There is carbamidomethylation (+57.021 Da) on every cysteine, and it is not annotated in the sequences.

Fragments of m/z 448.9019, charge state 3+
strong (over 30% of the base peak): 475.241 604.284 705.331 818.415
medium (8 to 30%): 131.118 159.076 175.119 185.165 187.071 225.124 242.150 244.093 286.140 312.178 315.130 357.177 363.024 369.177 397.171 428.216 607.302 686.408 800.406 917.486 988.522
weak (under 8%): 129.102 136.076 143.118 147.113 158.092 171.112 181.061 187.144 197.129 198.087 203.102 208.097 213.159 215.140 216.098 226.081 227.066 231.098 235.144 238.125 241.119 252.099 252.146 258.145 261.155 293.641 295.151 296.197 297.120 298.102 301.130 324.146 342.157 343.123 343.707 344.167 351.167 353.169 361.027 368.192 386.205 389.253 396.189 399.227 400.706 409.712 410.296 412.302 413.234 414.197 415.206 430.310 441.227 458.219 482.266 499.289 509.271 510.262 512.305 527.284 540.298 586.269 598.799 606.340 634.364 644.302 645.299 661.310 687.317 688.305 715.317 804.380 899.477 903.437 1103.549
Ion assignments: y1 (175.119), y2 (312.178), y3 (475.241), y3 2+ (238.125), y4 (604.284), y5 (705.331), y5 2+ (353.169), y6 (818.415), y6 2+ (409.712), y7 (917.486), y8 (988.522), y9 (1103.549), b2 (242.150), b3 (357.177), b4 (428.216), b5 (527.284), y1-NH3 (158.092), y2-NH3 (295.151), y3-NH3 (458.219), y4-H2O (586.269), y4-H2O 2+ (293.641), y5-H2O (687.317), y5-NH3 (688.305), y5-H2O 2+ (344.167), y6-H2O (800.406), y6-H2O 2+ (400.706), y7-H2O (899.477), y10-H2O 2+ (607.302), b2-NH3 (225.124), b5-H2O (509.271), a5 (499.289), int AV-CO (143.118), int DA-CO (159.076), int AV (171.112), int VL-CO (185.165), int DA (187.071), int LT-CO (187.144), int LT-H2O (197.129), int TE-CO (203.102), int VL (213.159), int LT (215.140), int QD-CO (216.098), int TE (231.098), int QD (244.093), int DAV (286.140), int YH (301.130), int QDA (315.130), int DAVL (399.227), int QDAV (414.197), imm(Y) (136.076)
Plausible peptides:
1) IQDAVLTEYHR	0.99
Mods: none; Molecular formula: C59H93N17O19; Calculated monoisotopic mass: 1343.6834 Da; Error: +0.4 ppm; Intensity explained: 73%; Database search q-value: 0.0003; Precursor neutral mass: 1343.684 Da; Residues the ladder does not order: I1-Q2

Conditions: Proteins were cut into peptides with trypsin. Run on Q Exactive HF, fragmented with HCD.